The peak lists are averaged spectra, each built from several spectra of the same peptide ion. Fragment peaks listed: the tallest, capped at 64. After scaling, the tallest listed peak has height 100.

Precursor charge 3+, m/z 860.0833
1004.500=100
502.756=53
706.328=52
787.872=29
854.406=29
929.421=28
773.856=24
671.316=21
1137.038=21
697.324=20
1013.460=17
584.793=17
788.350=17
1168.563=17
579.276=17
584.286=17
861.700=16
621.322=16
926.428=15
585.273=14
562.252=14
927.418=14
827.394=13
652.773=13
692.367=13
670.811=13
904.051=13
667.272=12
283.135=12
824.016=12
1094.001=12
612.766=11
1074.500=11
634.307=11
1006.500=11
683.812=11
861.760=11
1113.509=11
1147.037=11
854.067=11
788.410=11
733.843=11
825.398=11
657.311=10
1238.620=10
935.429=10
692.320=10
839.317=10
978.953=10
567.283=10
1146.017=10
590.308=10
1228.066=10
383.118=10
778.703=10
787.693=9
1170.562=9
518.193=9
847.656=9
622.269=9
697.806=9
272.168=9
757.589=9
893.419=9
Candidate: LVEHAASSMSVGGGGAYPSQLFADAR [very likely, 90%]
Mods: none; Formula: C111H172N32O37S; Theoretical neutral mass: 2577.2282 Da; Share of listed intensity explained: 50%
Marked peaks: 502.756: y9 2+, 562.252: y5-NH3, 579.276: y5, 584.286: y10 2+, 584.793: y10 2+ M+1, 585.273: b12 2+, 621.322: b6, 670.811: b15 2+, 692.367: y6, 697.324: b16-H2O 2+, 706.328: b16 2+, 733.843: y15 2+, 787.872: b17 2+, 827.394: b18-H2O 2+, 854.067: p-H2O 3+, 854.406: p-NH3 3+, 926.428: b9, 927.418: y19-NH3 2+, 935.429: b20-NH3 2+, 1004.500: y9, 1013.460: b10, 1238.620: y11

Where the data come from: The sample originates from Zea mays. Fragmentation was done with CID.